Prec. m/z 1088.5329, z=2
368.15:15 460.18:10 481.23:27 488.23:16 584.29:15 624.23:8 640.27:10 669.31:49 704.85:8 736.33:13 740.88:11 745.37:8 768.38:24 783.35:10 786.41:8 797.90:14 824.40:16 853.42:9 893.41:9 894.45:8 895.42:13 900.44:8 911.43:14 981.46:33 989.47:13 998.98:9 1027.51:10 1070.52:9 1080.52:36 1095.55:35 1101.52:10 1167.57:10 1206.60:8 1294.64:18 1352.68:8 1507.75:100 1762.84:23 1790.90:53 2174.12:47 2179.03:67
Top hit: APNNDQLASALAQNVSTLADY (good)
Modifications: none
Formula: C92H146N26O35
Theoretical neutral mass: 2175.0444 Da
Intensity explained: 51%
Protein's organism: Flavobacterium johnsoniae
Neutral mass: 2175.051 Da
Ion assignments: 368.15 is y3, 481.23 is y4, 640.27 is b6, 669.31 is y6, 736.33 is b7-17, 768.38 is y7, 824.40 is b8, 893.41 is b9-18, 911.43 is b9, 1095.55 is b11, 1294.64 is b13, 1352.68 is y13, 1507.75 is b15, 1762.84 is y17-17, 1790.90 is b18-18

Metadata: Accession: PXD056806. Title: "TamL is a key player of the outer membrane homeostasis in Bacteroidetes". Organism: Flavobacterium johnsoniae. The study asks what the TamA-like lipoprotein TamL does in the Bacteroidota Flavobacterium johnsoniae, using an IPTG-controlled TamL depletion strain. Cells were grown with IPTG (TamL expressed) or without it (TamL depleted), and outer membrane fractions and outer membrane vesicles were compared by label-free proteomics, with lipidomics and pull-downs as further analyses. Sample details: medium: CYE medium. Digestion: trypsin. The data come from timsTOF Pro.